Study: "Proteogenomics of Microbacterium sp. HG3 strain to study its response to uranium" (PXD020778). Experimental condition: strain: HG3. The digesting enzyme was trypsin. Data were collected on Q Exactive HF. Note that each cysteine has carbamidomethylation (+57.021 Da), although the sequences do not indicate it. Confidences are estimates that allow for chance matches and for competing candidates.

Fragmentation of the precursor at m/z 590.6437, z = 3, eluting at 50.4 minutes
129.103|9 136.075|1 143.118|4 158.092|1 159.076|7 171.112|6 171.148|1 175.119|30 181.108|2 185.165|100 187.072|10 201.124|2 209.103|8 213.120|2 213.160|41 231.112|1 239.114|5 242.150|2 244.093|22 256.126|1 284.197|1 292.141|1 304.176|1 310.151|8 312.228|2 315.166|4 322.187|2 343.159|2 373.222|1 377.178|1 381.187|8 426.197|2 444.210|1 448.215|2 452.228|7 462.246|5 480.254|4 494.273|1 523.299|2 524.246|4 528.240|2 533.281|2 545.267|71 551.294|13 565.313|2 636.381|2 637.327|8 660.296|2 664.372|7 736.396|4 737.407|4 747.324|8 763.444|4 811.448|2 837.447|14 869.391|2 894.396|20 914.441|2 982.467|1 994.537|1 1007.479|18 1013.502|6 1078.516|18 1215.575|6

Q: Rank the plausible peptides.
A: VIVAATHAIFSDPASDR (99%)

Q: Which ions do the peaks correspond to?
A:
internal VA-CO 143.12
y1-NH3 158.09
internal AS 159.08
internal VA 171.11
y1 175.12
internal HA-CO 181.11
a2 185.17
internal HA 209.10
b2 213.16
internal TH 239.11
internal VAA 242.15
internal IVA 284.20
internal ATH-H2O 292.14
internal ATH 310.15
b3 312.23
internal HAI 322.19
b8-H2O++ 373.22
y3 377.18
internal AATH 381.19
y4 448.22
y5-NH3 528.24
y5 545.27
y6 660.30
y7 747.32
b8 763.44
y8 894.40
y9 1007.48
y10 1078.52
y11 1215.58

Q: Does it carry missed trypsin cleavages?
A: None present.

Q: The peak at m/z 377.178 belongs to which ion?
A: The identity of the m/z 377.178 peak is y3: the last 3 residues (SDR), charge 1+.

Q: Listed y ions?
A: y1, y3, y4, y5, y6, y7, y8, y9, y10 and y11.

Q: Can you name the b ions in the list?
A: b2, b3 and b8.